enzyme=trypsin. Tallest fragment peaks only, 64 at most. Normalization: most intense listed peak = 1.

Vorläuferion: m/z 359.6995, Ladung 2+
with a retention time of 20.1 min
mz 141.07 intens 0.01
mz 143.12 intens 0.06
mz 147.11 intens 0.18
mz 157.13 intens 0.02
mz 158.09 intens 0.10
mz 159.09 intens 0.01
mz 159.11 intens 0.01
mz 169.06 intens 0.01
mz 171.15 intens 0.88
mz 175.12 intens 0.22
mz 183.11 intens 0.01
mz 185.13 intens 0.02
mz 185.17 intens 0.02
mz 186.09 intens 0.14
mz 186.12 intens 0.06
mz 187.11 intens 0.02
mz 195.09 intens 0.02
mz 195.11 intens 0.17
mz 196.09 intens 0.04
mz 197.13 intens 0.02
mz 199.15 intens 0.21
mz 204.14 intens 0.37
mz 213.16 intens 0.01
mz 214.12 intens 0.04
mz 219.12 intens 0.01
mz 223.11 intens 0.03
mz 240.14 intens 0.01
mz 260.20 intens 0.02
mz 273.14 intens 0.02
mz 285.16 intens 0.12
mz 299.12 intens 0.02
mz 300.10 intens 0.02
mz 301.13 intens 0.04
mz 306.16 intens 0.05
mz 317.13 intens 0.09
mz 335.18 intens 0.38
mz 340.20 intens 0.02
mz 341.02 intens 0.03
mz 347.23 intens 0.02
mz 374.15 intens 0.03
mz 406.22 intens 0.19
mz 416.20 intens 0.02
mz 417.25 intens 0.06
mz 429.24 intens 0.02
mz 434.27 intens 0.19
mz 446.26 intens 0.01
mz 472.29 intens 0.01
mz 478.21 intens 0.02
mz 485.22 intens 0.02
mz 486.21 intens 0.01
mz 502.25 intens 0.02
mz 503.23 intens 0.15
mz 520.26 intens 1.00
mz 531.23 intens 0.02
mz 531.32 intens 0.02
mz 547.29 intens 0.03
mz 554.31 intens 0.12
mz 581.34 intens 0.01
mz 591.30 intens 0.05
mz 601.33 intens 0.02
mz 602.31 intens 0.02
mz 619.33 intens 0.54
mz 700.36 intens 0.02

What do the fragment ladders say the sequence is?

For the precursor at m/z 359.6995 in charge state 2+, the neutral mass is 717.384 Da.

y ladder, read from the C-terminal end, beginning with water plus a proton (19.018):
y1 147.11: +128.09 = K
y2 204.14: +57.03 = G
y3 335.18: +131.04 = M
y4 406.22: +71.04 = A
y5 520.26: +114.04 = N
y6 619.33: +99.07 = V
Last y -> MH+ (whole peptide): 99.06 = V

Sequence matched: VVNAMGK (theoretical mass 717.384 Da).

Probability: 99%
Matched peaks:
  147.11 y1+
  158.09 int NA-CO
  171.15 a2+
  186.09 int NA
  186.12 y2-H2O+
  187.11 y2-NH3+
  199.15 b2+
  204.14 y2+
  214.12 int VN
  285.16 int VNA
  317.13 int NAM
  335.18 y3+
  374.15 int NAMG
  406.22 y4+
  416.20 int VNAM
  503.23 y5-NH3+
  520.26 y5+
  619.33 y6+